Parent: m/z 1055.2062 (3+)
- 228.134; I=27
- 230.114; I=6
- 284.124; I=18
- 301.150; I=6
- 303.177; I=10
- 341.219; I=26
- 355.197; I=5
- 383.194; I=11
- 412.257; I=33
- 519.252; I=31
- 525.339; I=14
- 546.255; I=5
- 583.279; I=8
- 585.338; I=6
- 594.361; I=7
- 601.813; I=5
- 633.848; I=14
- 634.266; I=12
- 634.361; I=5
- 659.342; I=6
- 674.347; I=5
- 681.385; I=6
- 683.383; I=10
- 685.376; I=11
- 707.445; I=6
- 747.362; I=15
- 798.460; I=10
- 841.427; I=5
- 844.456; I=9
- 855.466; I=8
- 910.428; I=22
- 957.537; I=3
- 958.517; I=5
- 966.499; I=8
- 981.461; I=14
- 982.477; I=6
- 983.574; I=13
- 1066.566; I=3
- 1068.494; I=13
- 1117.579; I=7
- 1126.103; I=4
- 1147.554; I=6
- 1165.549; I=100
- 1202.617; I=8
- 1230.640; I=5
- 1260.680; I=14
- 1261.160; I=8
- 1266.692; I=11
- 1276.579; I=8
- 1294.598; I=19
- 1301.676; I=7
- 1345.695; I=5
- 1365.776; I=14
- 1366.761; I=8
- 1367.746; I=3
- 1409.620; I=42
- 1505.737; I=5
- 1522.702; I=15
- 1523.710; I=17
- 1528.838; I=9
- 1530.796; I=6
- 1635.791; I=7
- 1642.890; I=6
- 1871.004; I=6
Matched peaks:
mz,ion
303.177,y2
519.252,y4
747.362,y6
910.428,y7
981.461,y8
1068.494,y9
1165.549,y10
583.279,y10(2+)
1294.598,y11
1409.620,y12
1522.702,y13
1635.791,y14
228.134,b2
341.219,b3
412.257,b4
525.339,b5
685.376,b6
798.460,b7
855.466,b8
983.574,b9
1266.692,b12
633.848,b12(2+)
1365.776,b13
683.383,b13(2+)
1528.838,b14
1147.554,y10-H2O
1276.579,y11-H2O
284.124,PAD internal
383.194,PADV internal
546.255,PADVY internal
659.342,PADVYL internal
1523.710,y13 13C
Sequence: (+57.02)-VALALC(+57.02)LGKPADVYLIDEPSAYLDSEQR (confidence 75%)

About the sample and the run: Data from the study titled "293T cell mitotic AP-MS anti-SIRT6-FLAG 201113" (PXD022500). Biological source: Homo sapiens. The sample: strain: HEK293T; material: cells; treatment: paclitaxel (mitotic arrest); time: mitosis; medium: DMEM with 10% fetal bovine serum; extract: anti-FLAG immunoprecipitation, in-gel digest. Digest: trypsin. These are HCD spectra acquired on Q Exactive HF.